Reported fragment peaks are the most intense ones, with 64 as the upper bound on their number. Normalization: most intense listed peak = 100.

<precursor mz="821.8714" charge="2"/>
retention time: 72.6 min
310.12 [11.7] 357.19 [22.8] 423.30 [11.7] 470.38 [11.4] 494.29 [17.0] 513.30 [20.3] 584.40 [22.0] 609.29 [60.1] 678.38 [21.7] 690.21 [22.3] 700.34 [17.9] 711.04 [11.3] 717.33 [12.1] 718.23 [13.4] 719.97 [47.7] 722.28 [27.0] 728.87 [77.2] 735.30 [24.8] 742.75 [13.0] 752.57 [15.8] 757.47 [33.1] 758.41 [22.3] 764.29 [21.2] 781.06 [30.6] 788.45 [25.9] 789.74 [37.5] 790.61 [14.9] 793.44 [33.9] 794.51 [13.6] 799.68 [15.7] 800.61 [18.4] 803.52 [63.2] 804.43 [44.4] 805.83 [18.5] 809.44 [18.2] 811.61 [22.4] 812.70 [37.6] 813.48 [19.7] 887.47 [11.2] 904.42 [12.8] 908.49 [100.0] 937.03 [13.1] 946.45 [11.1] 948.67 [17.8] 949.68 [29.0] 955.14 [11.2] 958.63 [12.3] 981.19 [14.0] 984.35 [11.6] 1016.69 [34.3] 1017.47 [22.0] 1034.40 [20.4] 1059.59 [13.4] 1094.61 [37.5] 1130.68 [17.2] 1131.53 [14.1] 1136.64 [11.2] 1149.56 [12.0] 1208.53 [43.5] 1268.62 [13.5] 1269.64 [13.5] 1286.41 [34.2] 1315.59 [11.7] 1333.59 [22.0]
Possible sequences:
1. DATM[Oxidation]NWDAIDALYK (confidence 0.99)
Formula: C72H107N17O25S
Mass error: -3.8 ppm
Matched intensity: 40%
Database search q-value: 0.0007
Organism: Butyrivibrio fibrisolvens
Annotated peaks:
908.49  y_8
728.87  y_12^2
609.29  y_5
1208.53  y_10
812.70  precursor-18^2
1094.61  y_9
793.44  y_7
722.28  y_6
735.30  b_6
1333.59  b_12
678.38  y_11^2
1034.40  b_9
494.29  y_4
794.51  y_7 13C
718.23  b_6-17
717.33  b_6-18
1149.56  b_10
1315.59  b_12-18
423.30  y_3
310.12  y_2

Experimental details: Sample details: medium: YCFA medium. For digestion, trypsin was used. The data were collected using CID fragmentation. Fragment m/z values are accurate only to about 0.5.